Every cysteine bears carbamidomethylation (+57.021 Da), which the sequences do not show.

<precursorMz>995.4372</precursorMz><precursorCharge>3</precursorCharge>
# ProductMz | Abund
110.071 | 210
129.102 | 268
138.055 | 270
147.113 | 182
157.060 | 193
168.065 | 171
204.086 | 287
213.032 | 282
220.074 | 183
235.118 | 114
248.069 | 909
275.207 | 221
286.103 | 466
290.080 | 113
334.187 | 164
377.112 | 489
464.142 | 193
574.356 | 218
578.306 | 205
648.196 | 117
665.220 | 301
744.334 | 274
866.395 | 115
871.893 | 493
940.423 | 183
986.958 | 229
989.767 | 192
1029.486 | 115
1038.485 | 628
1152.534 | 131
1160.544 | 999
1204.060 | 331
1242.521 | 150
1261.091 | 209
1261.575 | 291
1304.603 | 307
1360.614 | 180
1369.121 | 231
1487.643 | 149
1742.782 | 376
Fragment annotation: y20²⁺ = 1160.54; b2 = 248.07; y18²⁺ = 1038.49; y15²⁺ = 871.89; b3 = 377.11; y15 = 1742.78; y21²⁺ = 1204.06; y23²⁺ = 1304.60; b6 = 665.22; y10 = 1261.58; y12²⁺ = 744.33; y1-H2O = 129.10; y24²⁺ = 1369.12; y2 = 275.21; y5 = 574.36; imm H = 110.07; y22²⁺ = 1261.09; int PFPVH = 578.31; b4 = 464.14; parent-NH3³⁺ = 989.77; y16²⁺ = 940.42; a2 = 220.07; y1 = 147.11; y24-NH3²⁺ = 1360.61; int PVH = 334.19; b11 = 1242.52; b6-NH3 = 648.20; y18-H2O²⁺ = 1029.49; int HP = 235.12; int CE = 290.08
Sequences that fit: {"SCESNSPFPVHPGTPECCTHEGLEKK": "secure"}
Molecular formula: C124H190N36O44S3
Monoisotopic mass: 2983.2899 Da
Error: -0.0 ppm
Intensity explained: 79%
Source protein: Vitamin D-binding protein (GC, Q3MHN5)
Measured neutral mass: 2983.290 Da
Order not fixed by the main ion series: S1-C2, P7-F8, P9-V10, P12-T14, P15-E16, C17-E21, G22-E24

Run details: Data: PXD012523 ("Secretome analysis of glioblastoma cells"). The sample under study is from Homo sapiens. The digestion used trypsin. Peptides were fragmented with HCD and the spectra were recorded on Q Exactive.